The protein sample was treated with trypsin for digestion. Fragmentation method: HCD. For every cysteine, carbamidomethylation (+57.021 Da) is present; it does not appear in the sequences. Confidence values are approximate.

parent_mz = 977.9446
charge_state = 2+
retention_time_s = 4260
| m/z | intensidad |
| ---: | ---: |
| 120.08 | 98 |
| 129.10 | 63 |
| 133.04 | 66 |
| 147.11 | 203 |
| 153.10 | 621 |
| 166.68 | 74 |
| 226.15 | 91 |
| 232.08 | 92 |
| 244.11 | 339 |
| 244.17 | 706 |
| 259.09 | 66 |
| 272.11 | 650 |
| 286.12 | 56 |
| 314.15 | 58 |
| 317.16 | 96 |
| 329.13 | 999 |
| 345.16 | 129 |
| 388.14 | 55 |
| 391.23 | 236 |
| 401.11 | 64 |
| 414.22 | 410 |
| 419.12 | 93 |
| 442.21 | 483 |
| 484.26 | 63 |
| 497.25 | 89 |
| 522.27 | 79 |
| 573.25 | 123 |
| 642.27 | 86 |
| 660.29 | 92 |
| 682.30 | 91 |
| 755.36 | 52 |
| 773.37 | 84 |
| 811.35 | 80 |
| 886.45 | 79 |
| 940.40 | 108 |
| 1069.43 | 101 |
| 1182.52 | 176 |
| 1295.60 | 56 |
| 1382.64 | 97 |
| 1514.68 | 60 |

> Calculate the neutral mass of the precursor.
1953.875 Da, where the mass equals 2 times (m/z − 1.00728).

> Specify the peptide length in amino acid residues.
16 residues long.

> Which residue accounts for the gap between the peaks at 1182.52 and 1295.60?
gap=113.08; residue=leucine or isoleucine (L/I); residue mass=113.08

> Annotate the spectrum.
147.11	y1
244.17	y2
391.23	y3
522.27	y4
682.30	y5
811.35	y6
940.40	y7
1069.43	y8
1182.52	y9
1295.60	y10
1382.64	y11
272.11	b2
329.13	b3
442.21	b4
573.25	b5
660.29	b6
773.37	b7
886.45	b8
129.10	y1-H2O
226.15	y2-H2O
642.27	b6-H2O
755.36	b7-H2O
244.11	a2
414.22	a4
259.09	int. EE
388.14	int. EEE
401.11	int. EEC-H2O
419.12	int. EEC
120.08	immonium F
133.04	immonium C(cam)

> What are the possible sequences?
[Carbamyl]-PMGIMSILEEECMFPK (0.99)